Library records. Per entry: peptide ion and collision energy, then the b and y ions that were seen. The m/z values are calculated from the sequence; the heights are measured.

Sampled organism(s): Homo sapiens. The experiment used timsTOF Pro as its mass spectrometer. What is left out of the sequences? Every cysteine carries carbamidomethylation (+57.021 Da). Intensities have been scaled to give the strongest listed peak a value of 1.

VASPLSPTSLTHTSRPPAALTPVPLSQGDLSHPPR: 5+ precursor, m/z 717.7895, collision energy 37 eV
• 369.224 — 0.85 y3
• 593.315 — 0.59 y5
• 652.341 — 1.00 y12^2
• 706.399 — 0.41 y6
• 821.426 — 0.40 y7
• 840.446 — 0.29 b9
• 878.448 — 0.23 y8
• 1006.506 — 0.12 y9
• 1303.675 — 0.37 y12

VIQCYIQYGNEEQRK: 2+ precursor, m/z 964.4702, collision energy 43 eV
• 303.214 — 0.45 y2
• 341.218 — 0.61 b3
• 431.272 — 0.54 y3
• 501.249 — 0.31 b4
• 560.315 — 0.50 y4
• 664.312 — 0.80 b5
• 689.358 — 0.10 y5
• 777.396 — 0.53 b6
• 803.401 — 0.18 y6
• 860.422 — 1.00 y7
• 905.455 — 0.37 b7
• 1023.485 — 0.28 y8
• 1068.518 — 0.20 b8
• 1125.540 — 0.20 b9
• 1151.544 — 0.65 y9
• 1239.583 — 0.11 b10
• 1264.628 — 0.24 y10
• 1587.722 — 0.19 y12
• 1625.726 — 0.20 b13

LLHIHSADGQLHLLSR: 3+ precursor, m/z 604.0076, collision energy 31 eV
• 227.175 — 0.03 b2
• 262.151 — 0.11 y2
• 313.193 — 0.19 y5^2
• 351.208 — 0.24 b6^2
• 364.234 — 0.83 b3
• 369.735 — 0.12 y6^2
• 375.235 — 0.41 y3
• 386.727 — 0.09 b7^2
• 433.764 — 0.09 y7^2
• 444.240 — 0.09 b8^2
• 462.275 — 0.23 y8^2
• 472.751 — 0.06 b9^2
• 477.318 — 0.17 b4
• 488.319 — 0.82 y4
• 519.788 — 0.07 y9^2
• 536.780 — 0.17 b10^2
• 555.307 — 0.06 y10^2
• 593.322 — 0.15 b11^2
• 598.823 — 0.43 y11^2
• 614.377 — 0.08 b5
• 625.378 — 0.91 y5
• 661.852 — 0.11 b12^2
• 667.352 — 1.00 y12^2
• 701.409 — 0.07 b6
• 718.394 — 0.07 b13^2
• 723.894 — 0.27 y13^2
• 738.462 — 0.30 y6
• 772.446 — 0.06 b7
• 774.936 — 0.08 b14^2
• 792.424 — 0.21 y14^2
• 818.452 — 0.07 b15^2
• 848.966 — 0.05 y15^2
• 866.521 — 0.01 y7
• 887.473 — 0.16 b8
• 923.542 — 0.13 y8
• 944.495 — 0.03 b9
• 1038.569 — 0.07 y9
• 1072.553 — 0.06 b10
• 1109.606 — 0.13 y10
• 1185.637 — 0.09 b11
• 1196.638 — 0.10 y11
• 1333.697 — 0.01 y12

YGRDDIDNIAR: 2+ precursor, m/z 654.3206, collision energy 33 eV
• 359.240 — 0.35 y3
• 377.193 — 0.19 b3
• 473.283 — 1.00 y4
• 492.220 — 0.35 b4
• 588.310 — 0.45 y5
• 607.247 — 0.45 b5
• 701.394 — 0.40 y6
• 720.331 — 0.05 b6
• 816.421 — 0.21 y7
• 835.358 — 0.43 b7
• 931.448 — 0.21 y8
• 949.401 — 0.24 b8
• 1062.485 — 0.16 b9
• 1133.522 — 0.18 b10

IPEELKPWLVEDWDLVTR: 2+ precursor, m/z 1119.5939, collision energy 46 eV
• 276.167 — 0.51 y2
• 469.229 — 0.76 b4
• 488.319 — 0.66 y4
• 582.313 — 0.62 b5
• 603.346 — 0.58 y5
• 710.408 — 0.70 b6
• 789.425 — 1.00 y6
• 807.461 — 0.54 b7
• 904.452 — 0.10 y7
• 993.540 — 0.27 b8
• 1033.495 — 0.10 y8
• 1106.625 — 0.44 b9
• 1132.563 — 0.33 y9
• 1205.693 — 0.70 b10
• 1245.647 — 0.10 y10
• 1528.779 — 0.10 y12

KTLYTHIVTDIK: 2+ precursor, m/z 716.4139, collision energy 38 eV
• 260.197 — 0.73 y2
• 575.340 — 0.54 y5
• 688.424 — 0.14 y6
• 926.531 — 1.00 y8
• 956.556 — 0.26 b8
• 1057.604 — 0.63 b9
• 1172.631 — 0.76 b10

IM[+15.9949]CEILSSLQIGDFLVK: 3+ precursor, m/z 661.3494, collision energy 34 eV
• 246.181 — 0.32 y2
• 311.184 — 0.60 y5^2
• 359.265 — 0.59 y3
• 421.157 — 0.11 b3
• 460.266 — 0.26 y8^2
• 506.334 — 0.71 y4
• 550.200 — 0.53 b4
• 621.361 — 0.19 y5
• 663.284 — 0.84 b5
• 678.382 — 0.69 y6
• 776.368 — 0.40 b6
• 791.466 — 1.00 y7
• 863.400 — 0.39 b7
• 919.525 — 0.53 y8
• 950.432 — 0.17 b8
• 1032.609 — 0.19 y9
• 1191.575 — 0.40 b10
• 1206.673 — 0.33 y11
• 1623.776 — 0.08 b14

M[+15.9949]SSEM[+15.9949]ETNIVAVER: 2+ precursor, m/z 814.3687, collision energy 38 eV
• 235.075 — 0.35 b2
• 304.162 — 0.78 y2
• 322.107 — 0.08 b3
• 403.230 — 0.48 y3
• 451.149 — 0.52 b4
• 474.267 — 1.00 y4
• 573.336 — 0.39 y5
• 598.185 — 0.37 b5
• 686.420 — 0.39 y6
• 727.227 — 0.37 b6
• 800.462 — 0.35 y7
• 828.275 — 0.44 b7
• 901.510 — 0.32 y8
• 942.318 — 0.31 b8
• 1030.553 — 0.77 y9
• 1055.402 — 0.24 b9
• 1177.588 — 0.15 y10
• 1225.508 — 0.30 b11
• 1393.663 — 0.32 y12
• 1480.695 — 0.18 y13

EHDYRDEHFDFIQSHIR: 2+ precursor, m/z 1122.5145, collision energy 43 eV
• 512.294 — 1.00 y4
• 701.300 — 0.53 b5
• 816.327 — 0.81 b6
• 900.505 — 0.77 y7
• 945.370 — 0.26 b7

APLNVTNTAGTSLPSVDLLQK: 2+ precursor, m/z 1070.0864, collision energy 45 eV
• 388.255 — 0.25 y3
• 396.224 — 0.33 b4
• 495.293 — 1.00 b5
• 501.340 — 0.38 y4
• 596.340 — 0.27 b6
• 616.366 — 0.14 y5
• 710.383 — 0.28 b7
• 715.435 — 0.34 y6
• 802.467 — 0.15 y7
• 811.431 — 0.23 b8
• 882.468 — 0.20 b9
• 899.520 — 0.43 y8
• 939.489 — 0.28 b10
• 1012.604 — 0.20 y9
• 1040.537 — 0.05 b11
• 1099.636 — 0.06 y10
• 1200.683 — 0.20 y11
• 1240.653 — 0.11 b13
• 1257.705 — 0.23 y12
• 1328.742 — 0.16 y13
• 1337.706 — 0.24 b14
• 1543.833 — 0.12 y15
• 1638.833 — 0.05 b17
• 1644.880 — 0.12 y16

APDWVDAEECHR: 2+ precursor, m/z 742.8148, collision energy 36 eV
• 284.124 — 0.36 b3
• 312.178 — 0.33 y2
• 470.203 — 0.55 b4
• 472.209 — 0.61 y3
• 569.272 — 0.54 b5
• 601.251 — 0.63 y4
• 684.299 — 0.41 b6
• 730.294 — 0.52 y5
• 755.336 — 0.20 b7
• 801.331 — 0.59 y6
• 884.378 — 0.05 b8
• 916.358 — 1.00 y7
• 1013.421 — 0.24 b9
• 1015.426 — 0.60 y8
• 1201.505 — 0.18 y9
• 1310.511 — 0.11 b11
• 1316.532 — 0.27 y10

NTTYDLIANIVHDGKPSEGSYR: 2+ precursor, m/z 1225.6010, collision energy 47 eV
• 708.320 — 0.62 b6
• 795.363 — 1.00 y7
• 980.480 — 0.15 y9
• 1119.568 — 0.63 b10
• 1355.695 — 0.49 b12

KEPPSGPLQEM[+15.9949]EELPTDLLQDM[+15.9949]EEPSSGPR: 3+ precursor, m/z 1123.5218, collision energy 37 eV
• 329.193 — 0.88 y3
• 416.225 — 0.57 y4
• 503.257 — 0.28 y5
• 539.282 — 0.46 b5
• 596.304 — 0.72 b6
• 600.310 — 0.82 y6
• 624.762 — 0.64 y11^2
• 670.314 — 0.69 b12^2
• 681.304 — 1.00 y12^2
• 729.353 — 0.41 y7
• 737.846 — 0.60 y13^2
• 791.377 — 0.70 b14^2
• 858.395 — 0.25 y8
• 890.427 — 0.27 b16^2
• 894.409 — 0.70 y16^2
• 934.499 — 0.87 b9
• 947.941 — 0.92 b17^2
• 950.951 — 0.70 y17^2
• 1004.483 — 0.52 b18^2
• 1005.431 — 0.32 y9
• 1015.473 — 0.75 y18^2
• 1061.025 — 0.87 b19^2
• 1063.542 — 0.45 b10
• 1120.458 — 0.33 y10
• 1125.054 — 0.47 b20^2
• 1153.512 — 0.61 y20^2
• 1182.567 — 0.62 b21^2
• 1210.577 — 0.23 b11
• 1248.516 — 0.49 y11
• 1256.085 — 0.37 b22^2
• 1320.606 — 0.10 b23^2
• 1361.600 — 0.10 y12
• 1385.128 — 0.61 b24^2
• 1387.131 — 0.35 y24^2
• 1477.170 — 0.60 b26^2
• 1520.686 — 0.29 b27^2
• 1556.210 — 0.33 y28^2